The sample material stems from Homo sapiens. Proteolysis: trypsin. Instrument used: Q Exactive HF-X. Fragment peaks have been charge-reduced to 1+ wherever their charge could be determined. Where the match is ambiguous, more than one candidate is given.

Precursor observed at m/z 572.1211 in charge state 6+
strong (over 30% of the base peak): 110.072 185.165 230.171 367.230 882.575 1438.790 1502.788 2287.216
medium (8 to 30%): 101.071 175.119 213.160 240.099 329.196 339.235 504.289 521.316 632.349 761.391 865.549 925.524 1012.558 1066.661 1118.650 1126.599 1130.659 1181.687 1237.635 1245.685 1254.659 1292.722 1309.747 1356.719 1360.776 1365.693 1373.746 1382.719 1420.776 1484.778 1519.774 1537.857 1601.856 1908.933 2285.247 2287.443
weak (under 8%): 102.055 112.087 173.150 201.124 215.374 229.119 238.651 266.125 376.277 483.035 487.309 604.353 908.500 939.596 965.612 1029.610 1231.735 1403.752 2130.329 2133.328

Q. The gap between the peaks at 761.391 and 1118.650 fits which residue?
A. Difference 357.259, in line with lysine (K) with a TMT 6/10/11-plex tag (residue mass 357.258).

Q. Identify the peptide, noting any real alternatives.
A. [TMT6plex]-HHQEK[TMT6plex]LEASDC[Carbamidomethyl]DHQQNSPTLERPGR - secure, 99%

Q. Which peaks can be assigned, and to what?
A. 175.119 [y1], 329.196 [y3], 925.524 [y8], 1012.558 [y9], 1126.599 [y10], 1254.659 [y11], 1382.719 [y12], 1519.774 [y13], 367.230 [b1], 504.289 [b2], 632.349 [b3], 761.391 [b4], 1118.650 [b5], 1231.735 [b6], 1360.776 [b7], 1908.933 [b12], 908.500 [y8-NH3], 1237.635 [y11-NH3], 1365.693 [y12-NH3], 339.235 [a1], 604.353 [a3], 101.071 [imm(Q)], 102.055 [imm(E)], 110.072 [imm(H)], 112.087 [imm(R-NH3)], 230.171 [tag ion]